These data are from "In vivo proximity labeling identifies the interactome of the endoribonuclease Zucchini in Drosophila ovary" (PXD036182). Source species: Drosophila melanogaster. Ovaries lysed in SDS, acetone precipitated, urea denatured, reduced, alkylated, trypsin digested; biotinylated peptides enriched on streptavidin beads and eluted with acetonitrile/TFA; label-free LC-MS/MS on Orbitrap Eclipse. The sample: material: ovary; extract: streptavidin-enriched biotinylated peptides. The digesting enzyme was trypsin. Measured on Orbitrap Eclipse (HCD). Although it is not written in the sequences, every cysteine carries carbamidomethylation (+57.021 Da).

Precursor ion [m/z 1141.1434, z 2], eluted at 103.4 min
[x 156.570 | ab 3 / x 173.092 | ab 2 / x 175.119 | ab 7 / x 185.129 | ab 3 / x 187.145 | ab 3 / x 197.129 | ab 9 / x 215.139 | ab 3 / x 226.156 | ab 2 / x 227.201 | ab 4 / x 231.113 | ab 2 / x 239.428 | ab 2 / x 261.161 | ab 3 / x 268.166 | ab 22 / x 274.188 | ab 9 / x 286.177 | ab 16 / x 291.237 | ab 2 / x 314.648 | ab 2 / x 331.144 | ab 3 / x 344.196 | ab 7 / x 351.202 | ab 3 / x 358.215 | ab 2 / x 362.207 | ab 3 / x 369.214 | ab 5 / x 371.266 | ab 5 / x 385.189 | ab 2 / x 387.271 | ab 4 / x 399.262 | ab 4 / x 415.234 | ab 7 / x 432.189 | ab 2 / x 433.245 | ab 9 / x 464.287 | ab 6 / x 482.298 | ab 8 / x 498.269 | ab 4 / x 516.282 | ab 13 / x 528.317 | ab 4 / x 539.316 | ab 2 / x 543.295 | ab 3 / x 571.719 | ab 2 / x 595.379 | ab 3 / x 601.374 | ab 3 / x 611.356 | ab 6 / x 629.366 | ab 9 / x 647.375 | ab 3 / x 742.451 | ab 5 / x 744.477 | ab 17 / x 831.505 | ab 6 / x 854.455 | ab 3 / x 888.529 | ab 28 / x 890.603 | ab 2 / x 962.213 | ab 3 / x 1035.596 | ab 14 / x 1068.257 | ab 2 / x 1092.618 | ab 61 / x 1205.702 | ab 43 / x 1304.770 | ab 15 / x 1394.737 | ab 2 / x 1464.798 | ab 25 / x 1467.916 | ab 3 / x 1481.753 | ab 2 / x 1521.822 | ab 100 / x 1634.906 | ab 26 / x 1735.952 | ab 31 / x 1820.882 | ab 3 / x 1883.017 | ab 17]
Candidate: ITALFTIGCVLGFGSPFLIVR (prob. 99%)
PTMs: only the fixed ones
Elemental formula: C109H173N25O26S
Mass error: +0.8 ppm
Bond coverage: 17 of 20
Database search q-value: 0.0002
Species: Drosophila melanogaster
Order not fixed by the main ion series: I1-T2, P16-L18
Assigned peaks:
[x 156.570 | ab 3 | assignment unknown / x 173.092 | ab 2 | assignment internal TA / x 175.119 | ab 7 | assignment y(1) / x 185.129 | ab 3 | assignment internal AL / x 187.145 | ab 3 | assignment a(2) / x 197.129 | ab 9 | assignment b(2)-H2O / x 215.139 | ab 3 | assignment b(2) / x 226.156 | ab 2 | assignment unknown / x 227.201 | ab 4 | assignment unknown / x 231.113 | ab 2 | assignment unknown / x 239.428 | ab 2 | assignment unknown / x 261.161 | ab 3 | assignment internal LF / x 268.166 | ab 22 | assignment b(3)-H2O / x 274.188 | ab 9 | assignment y(2) / x 286.177 | ab 16 | assignment b(3) / x 291.237 | ab 2 | assignment unknown / x 314.648 | ab 2 | assignment unknown / x 331.144 | ab 3 | assignment internal IGC / x 344.196 | ab 7 | assignment internal LFT-H2O / x 351.202 | ab 3 | assignment unknown / x 358.215 | ab 2 | assignment internal PFL / x 362.207 | ab 3 | assignment internal LFT / x 369.214 | ab 5 | assignment unknown / x 371.266 | ab 5 | assignment a(4) / x 385.189 | ab 2 | assignment unknown / x 387.271 | ab 4 | assignment y(3) / x 399.262 | ab 4 | assignment b(4) / x 415.234 | ab 7 | assignment unknown / x 432.189 | ab 2 | assignment internal TIGC / x 433.245 | ab 9 | assignment internal TALF / x 464.287 | ab 6 | assignment unknown / x 482.298 | ab 8 | assignment unknown / x 498.269 | ab 4 | assignment unknown / x 516.282 | ab 13 | assignment unknown / x 528.317 | ab 4 | assignment b(5)-H2O / x 539.316 | ab 2 | assignment unknown / x 543.295 | ab 3 | assignment unknown / x 571.719 | ab 2 | assignment unknown / x 595.379 | ab 3 | assignment unknown / x 601.374 | ab 3 | assignment unknown / x 611.356 | ab 6 | assignment unknown / x 629.366 | ab 9 | assignment b(6)-H2O / x 647.375 | ab 3 | assignment b(6) / x 742.451 | ab 5 | assignment b(7)-H2O / x 744.477 | ab 17 | assignment y(6) / x 831.505 | ab 6 | assignment y(7) / x 854.455 | ab 3 | assignment unknown / x 888.529 | ab 28 | assignment y(8) / x 890.603 | ab 2 | assignment unknown / x 962.213 | ab 3 | assignment unknown / x 1035.596 | ab 14 | assignment y(9) / x 1068.257 | ab 2 | assignment unknown / x 1092.618 | ab 61 | assignment y(10) / x 1205.702 | ab 43 | assignment y(11) / x 1304.770 | ab 15 | assignment y(12) / x 1394.737 | ab 2 | assignment unknown / x 1464.798 | ab 25 | assignment y(13) / x 1467.916 | ab 3 | assignment unknown / x 1481.753 | ab 2 | assignment unknown / x 1521.822 | ab 100 | assignment y(14) / x 1634.906 | ab 26 | assignment y(15) / x 1735.952 | ab 31 | assignment y(16) / x 1820.882 | ab 3 | assignment unknown / x 1883.017 | ab 17 | assignment y(17)]